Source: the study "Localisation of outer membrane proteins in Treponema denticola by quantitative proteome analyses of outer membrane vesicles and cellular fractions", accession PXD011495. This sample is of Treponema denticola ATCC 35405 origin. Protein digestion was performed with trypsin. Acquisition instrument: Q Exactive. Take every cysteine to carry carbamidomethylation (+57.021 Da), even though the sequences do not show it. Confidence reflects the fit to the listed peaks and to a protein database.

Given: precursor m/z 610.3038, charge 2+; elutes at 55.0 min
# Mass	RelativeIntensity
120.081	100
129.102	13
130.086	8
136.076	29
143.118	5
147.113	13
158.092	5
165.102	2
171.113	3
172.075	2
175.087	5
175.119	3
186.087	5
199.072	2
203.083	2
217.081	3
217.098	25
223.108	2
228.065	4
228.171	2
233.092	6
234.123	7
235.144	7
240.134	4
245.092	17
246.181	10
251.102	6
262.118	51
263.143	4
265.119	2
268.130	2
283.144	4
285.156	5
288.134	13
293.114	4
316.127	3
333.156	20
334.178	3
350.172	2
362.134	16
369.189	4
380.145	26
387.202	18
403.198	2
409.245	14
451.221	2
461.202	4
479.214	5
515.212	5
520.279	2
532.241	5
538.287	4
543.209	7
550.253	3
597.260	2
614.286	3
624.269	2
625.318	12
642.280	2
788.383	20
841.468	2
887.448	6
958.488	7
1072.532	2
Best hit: FNAVYSEYVK (prob. 0.99)
PTMs: none
Chemical formula: C58H82N12O17
Monoisotopic mass: 1218.5921 Da
Precursor mass error: +0.8 ppm
Explained intensity: 78%
Residues whose order the peaks leave open: none
Explained peaks: Imm-F (120.081), y1-H2O (129.102), y1-NH3 (130.086), Imm-Y (136.076), AV-CO internal (143.118), y1 (147.113), NA-CO internal (158.092), AV internal (171.113), NA internal (186.087), SE-H2O internal (199.072), SE internal (217.081), YS-CO internal (223.108), y2-H2O (228.171), YS-H2O internal (233.092), a2 (234.123), b2-NH3 (245.092), y2 (246.181), YS internal (251.102), b2 (262.118), EY-CO internal (265.119), NAV internal (285.156), EY internal (293.114), b3-NH3 (316.127), b3 (333.156), AVY internal (334.178), VYS internal (350.172), YSE-H2O internal (362.134), YSE internal (380.145), y3 (409.245), VYSE internal (479.214), y4-H2O (520.279), y4 (538.287), YSEY internal (543.209), y5 (625.318), y6 (788.383), y7 (887.448), y8 (958.488), y9 (1072.532)